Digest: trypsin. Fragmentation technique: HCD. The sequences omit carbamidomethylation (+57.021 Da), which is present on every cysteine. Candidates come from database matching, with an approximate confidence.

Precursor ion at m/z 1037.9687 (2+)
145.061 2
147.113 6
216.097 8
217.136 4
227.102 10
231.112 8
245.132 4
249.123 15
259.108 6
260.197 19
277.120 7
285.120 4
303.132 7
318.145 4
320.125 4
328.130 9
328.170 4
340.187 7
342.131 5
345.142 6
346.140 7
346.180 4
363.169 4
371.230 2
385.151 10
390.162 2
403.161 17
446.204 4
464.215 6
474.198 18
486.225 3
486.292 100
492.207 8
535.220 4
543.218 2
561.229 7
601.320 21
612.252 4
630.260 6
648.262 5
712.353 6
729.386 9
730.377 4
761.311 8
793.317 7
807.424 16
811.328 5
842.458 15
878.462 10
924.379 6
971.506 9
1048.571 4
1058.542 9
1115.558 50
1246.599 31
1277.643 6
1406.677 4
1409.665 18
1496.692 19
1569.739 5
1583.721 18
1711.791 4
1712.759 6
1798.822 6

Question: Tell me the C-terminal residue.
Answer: Lysine, K.

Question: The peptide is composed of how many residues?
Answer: A total of 19 residues.

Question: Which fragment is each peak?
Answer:
* 147.113 = y1 +K
* 260.197 = y2 +I
* 486.292 = y4 +PE
* 601.320 = y5 +D
* 729.386 = y6 +Q
* 842.458 = y7 +L
* 971.506 = y8 +E
* 1058.542 = y9 +S
* 1115.558 = y10 +G
* 1246.599 = y11 +M
* 1409.665 = y12 +Y
* 1496.692 = y13 +S
* 1583.721 = y14 +S
* 1711.791 = y16 +GA
* 1798.822 = y17 +S
* 277.120 = b2 +EF
* 492.207 = b5 +SGA
* 371.230 = y3-18
* 712.353 = y6-17
* 259.108 = b2-18
* 346.140 = b3-18
* 403.161 = b4-18
* 474.198 = b5-18
* 561.229 = b6-18
* 648.262 = b7-18
* 811.328 = b8-18
* 249.123 = a2
* 464.215 = a5
* 145.061 = int SG
* 216.097 = int SGA
* 227.102 = int PE
* 303.132 = int SGAS
* 340.187 = int PEI
* 342.131 = int DPE
* 363.169 = int FSGA

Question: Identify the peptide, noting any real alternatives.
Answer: EFSGASSYMGSELQDPEIK
P(correct): 0.99

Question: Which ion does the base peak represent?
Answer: m/z 486.292: y4, the last 4 residues (PEIK), charge 1+.

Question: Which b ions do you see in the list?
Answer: b2 and b5.

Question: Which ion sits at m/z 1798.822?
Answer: At m/z 1798.822: y17, corresponding to the last 17 residues (SGASSYMGSELQDPEIK), charge 1+.

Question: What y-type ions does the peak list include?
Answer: y1, y2, y4, y5, y6, y7, y8, y9, y10, y11, y12, y13, y14, y16 and y17.